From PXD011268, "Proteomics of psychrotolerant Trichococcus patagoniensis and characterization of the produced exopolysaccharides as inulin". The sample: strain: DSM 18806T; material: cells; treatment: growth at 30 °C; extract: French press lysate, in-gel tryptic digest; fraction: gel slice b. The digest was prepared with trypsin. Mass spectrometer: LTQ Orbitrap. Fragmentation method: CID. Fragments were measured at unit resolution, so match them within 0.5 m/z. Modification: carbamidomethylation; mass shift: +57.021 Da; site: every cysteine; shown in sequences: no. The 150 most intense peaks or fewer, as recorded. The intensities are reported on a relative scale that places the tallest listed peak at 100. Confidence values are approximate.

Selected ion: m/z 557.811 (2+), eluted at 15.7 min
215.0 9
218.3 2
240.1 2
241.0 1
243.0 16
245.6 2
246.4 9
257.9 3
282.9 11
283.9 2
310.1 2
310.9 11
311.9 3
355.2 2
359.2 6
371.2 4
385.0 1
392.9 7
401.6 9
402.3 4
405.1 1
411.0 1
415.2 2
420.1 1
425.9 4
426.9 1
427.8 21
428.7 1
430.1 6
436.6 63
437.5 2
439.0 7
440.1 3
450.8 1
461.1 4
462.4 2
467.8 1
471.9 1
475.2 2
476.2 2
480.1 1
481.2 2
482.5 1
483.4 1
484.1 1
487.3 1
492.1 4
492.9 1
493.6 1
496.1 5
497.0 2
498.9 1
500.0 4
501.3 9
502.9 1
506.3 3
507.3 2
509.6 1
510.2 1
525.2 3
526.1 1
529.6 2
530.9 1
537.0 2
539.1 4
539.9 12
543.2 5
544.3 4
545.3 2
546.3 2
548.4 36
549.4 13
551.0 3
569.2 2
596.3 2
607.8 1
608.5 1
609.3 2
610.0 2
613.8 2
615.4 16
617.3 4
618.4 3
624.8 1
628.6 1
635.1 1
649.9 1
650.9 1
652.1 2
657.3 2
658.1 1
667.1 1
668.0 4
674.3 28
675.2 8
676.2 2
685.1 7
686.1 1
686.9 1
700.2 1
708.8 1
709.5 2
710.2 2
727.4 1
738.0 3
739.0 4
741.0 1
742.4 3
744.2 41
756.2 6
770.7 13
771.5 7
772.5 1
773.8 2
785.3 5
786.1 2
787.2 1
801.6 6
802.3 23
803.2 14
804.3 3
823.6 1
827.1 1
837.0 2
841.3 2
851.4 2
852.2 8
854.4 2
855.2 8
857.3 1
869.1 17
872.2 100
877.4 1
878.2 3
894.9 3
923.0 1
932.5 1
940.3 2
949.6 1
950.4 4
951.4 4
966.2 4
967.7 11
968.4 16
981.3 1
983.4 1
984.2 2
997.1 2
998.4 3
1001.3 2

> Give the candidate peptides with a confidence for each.
LEQENAAIVK
Confidence: 99%
Other candidates: nothing close

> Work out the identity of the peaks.
215.0 (a2) | 243.0 (b2) | 359.2 (y3) | 427.8 (y8-H2O²⁺) | 430.1 (y4) | 436.6 (y8²⁺) | 500.0 (b4) | 501.3 (y5) | 548.4 (p-H2O²⁺) | 615.4 (y6) | 685.1 (b6) | 686.1 (b6 M+1) | 744.2 (y7) | 756.2 (b7) | 851.4 (b8-H2O) | 852.2 (b8-NH3) | 869.1 (b8) | 872.2 (y8) | 950.4 (b9-H2O) | 968.4 (b9)

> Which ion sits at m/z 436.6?
The peak at m/z 436.6 is the ion y8²⁺, which here means the last 8 residues (QENAAIVK), charge 2+.

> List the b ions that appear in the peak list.
b2, b4, b6, b7, b8 and b9.

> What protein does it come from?
Fumarate hydratase class II (fumC, A0A2T5I976), residues 167 to 176.